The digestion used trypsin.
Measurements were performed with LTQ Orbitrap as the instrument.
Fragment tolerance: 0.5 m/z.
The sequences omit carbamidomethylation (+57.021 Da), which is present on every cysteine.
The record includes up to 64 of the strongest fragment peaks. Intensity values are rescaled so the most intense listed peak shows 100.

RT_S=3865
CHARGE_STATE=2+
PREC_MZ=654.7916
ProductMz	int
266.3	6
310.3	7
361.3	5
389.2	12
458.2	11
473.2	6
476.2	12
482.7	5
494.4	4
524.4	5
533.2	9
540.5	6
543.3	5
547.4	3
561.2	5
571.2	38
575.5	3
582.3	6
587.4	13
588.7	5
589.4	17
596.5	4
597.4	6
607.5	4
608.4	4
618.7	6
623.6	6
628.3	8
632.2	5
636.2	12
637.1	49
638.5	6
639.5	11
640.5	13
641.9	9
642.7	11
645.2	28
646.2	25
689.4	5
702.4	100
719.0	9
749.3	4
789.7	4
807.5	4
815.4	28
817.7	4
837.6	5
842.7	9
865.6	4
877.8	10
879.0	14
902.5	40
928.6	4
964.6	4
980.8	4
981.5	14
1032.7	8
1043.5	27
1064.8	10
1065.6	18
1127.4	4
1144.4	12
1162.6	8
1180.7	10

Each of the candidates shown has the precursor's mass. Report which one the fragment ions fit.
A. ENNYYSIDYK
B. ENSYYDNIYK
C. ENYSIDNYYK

C

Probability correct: 99%
Peak labels: y(2) = 310.3, b(3)-H2O = 389.2, y(3) = 473.2, b(4)-H2O = 476.2, y(8)++ = 533.2, y(4) = 587.4, b(5)-H2O = 589.4, b(5) = 607.5, y(5) = 702.4, y(6) = 815.4, y(7) = 902.5, b(8)-H2O = 981.5, y(8) = 1065.6, b(9) or y(9)-NH3 = 1162.6